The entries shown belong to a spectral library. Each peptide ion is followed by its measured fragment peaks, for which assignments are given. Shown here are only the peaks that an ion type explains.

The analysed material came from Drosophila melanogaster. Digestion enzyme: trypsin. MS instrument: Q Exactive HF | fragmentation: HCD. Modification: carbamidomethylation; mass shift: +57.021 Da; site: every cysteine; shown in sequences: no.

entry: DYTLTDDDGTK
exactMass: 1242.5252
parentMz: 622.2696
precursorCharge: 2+
Mz: [86.0971, 129.1023, 130.0864, 136.0760, 147.1125, 187.1445, 215.1390, 248.1604, 251.1029, 279.0963, 305.1815, 362.1340, 380.1445, 420.2099, 535.2366, 650.2620, 751.3113, 864.3980, 965.4447]
ab: [217, 210, 98, 244, 146, 202, 94, 91, 999, 252, 220, 218, 109, 145, 124, 136, 493, 237, 235]
label: ["immonium L/I", "y1-H2O", "y1-NH3", "immonium Y", "y1", "int TL-CO", "int TL", "y2", "a2", "b2", "y3", "b3-H2O", "b3", "y4", "y5", "y6", "y7", "y8", "y9"]
Estimated probability: 0.99

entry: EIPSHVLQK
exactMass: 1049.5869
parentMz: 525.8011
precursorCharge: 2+
Mz: [84.0451, 84.0815, 86.0971, 101.0716, 102.0557, 110.0719, 129.1025, 130.0865, 147.1131, 185.0925, 215.1391, 225.1238, 243.1343, 258.1427, 312.6944, 322.1505, 356.2117, 388.2562, 404.7376, 421.2191, 487.3234, 516.7941, 534.3049, 624.3832, 645.3429, 662.3635, 711.4155, 808.4689]
ab: [73, 120, 393, 48, 53, 77, 154, 109, 188, 52, 999, 46, 87, 60, 77, 100, 64, 89, 615, 160, 79, 50, 154, 110, 48, 133, 151, 452]
label: ["immonium E-H2O", "immonium K-NH3", "immonium L/I", "immonium Q", "a1", "immonium H", "y1-H2O", "y1-NH3", "y1", "int PS", "a2", "b2-H2O", "b2", "y2-NH3", "y5^2", "int PSH", "y6^2", "y3", "y7^2", "int PSHV", "y4", "precursor-H2O^2", "int PSHVL", "y5", "b6-H2O", "int PSHVLQ", "y6", "y7"]
Estimated probability: 0.99

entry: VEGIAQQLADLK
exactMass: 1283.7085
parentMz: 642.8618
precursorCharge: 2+
Mz: [101.0713, 102.0554, 129.1025, 130.0864, 143.1179, 147.1131, 171.1126, 187.0720, 200.1035, 201.1234, 229.1184, 260.1955, 286.1396, 328.1613, 375.2249, 446.2624, 559.3446, 670.3798, 687.4050, 798.4356, 815.4648, 886.4960, 1056.6140]
ab: [97, 197, 288, 153, 278, 352, 87, 74, 165, 999, 805, 394, 947, 77, 99, 176, 182, 82, 180, 160, 224, 846, 512]
label: ["immonium Q", "immonium E", "y1-H2O", "y1-NH3", "int GI-CO", "y1", "int GI", "int EG", "int AQ", "a2", "b2", "y2", "b3", "int AQQ", "y3", "y4", "y5", "y6-NH3", "y6", "y7-NH3", "y7", "y8", "y10"]
Estimated probability: 0.99